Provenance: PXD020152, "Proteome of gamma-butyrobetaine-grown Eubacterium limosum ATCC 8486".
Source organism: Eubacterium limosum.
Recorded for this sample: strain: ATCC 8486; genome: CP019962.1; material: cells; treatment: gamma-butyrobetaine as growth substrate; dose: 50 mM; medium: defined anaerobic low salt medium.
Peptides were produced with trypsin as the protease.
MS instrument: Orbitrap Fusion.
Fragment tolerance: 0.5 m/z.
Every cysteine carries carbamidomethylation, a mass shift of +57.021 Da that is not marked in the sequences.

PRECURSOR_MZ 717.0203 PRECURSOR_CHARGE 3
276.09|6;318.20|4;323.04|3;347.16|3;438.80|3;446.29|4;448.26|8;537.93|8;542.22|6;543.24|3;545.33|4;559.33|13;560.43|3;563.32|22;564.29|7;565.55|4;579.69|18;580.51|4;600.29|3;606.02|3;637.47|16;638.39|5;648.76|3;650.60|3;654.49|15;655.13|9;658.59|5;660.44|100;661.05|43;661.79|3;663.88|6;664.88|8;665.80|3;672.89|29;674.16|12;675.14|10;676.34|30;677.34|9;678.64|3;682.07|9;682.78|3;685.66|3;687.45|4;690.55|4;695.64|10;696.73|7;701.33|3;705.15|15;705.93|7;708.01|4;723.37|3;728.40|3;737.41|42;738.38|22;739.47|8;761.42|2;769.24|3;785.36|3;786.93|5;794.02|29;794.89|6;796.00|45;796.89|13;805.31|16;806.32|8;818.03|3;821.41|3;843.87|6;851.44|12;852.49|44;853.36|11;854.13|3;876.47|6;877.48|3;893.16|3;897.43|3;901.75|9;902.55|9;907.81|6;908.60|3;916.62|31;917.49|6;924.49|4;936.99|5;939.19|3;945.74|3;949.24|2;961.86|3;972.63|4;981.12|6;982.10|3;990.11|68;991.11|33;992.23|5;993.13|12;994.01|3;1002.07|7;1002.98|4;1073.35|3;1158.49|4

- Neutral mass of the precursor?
  2148.039 Da, from (m/z − 1.00728) × 3.

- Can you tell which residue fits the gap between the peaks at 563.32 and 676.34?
  The interval measures 113.02 and matches leucine or isoleucine (L/I), residue mass 113.08.

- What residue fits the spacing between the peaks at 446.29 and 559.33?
  The match is leucine or isoleucine (L/I): gap 113.04, residue mass 113.08.

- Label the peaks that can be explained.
  347.16	y3
448.26	y4
563.32	y5
676.34	y6
805.31	y7
876.47	y8
664.88	y12^2
796.00	y14^2
852.49	y15^2
916.62	y16^2
990.11	y17^2
660.44	y17^3
318.20	b3
446.29	b4
559.33	b5
674.16	b6
821.41	b7
1158.49	b10
579.69	b10^2
637.47	b11^2
672.89	b12^2
737.41	b13^2
794.02	b14^2
851.44	b15^2
901.75	b16^2
993.13	b18-H2O^2
560.43	b5+i
564.29	y5+i
677.34	y6+i
806.32	y7+i
877.48	y8+i

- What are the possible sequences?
  GIFQIDFHAEDAELDTSLK (0.99)

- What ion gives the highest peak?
  The peak at m/z 660.44 belongs to y17^3, i.e. the last 17 residues (FQIDFHAEDAELDTSLK), charge 3+.

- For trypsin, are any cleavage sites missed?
  Missed cleavages: none.

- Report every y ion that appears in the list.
  y3, y4, y5, y6, y7, y8, y12, y14, y15, y16 and y17.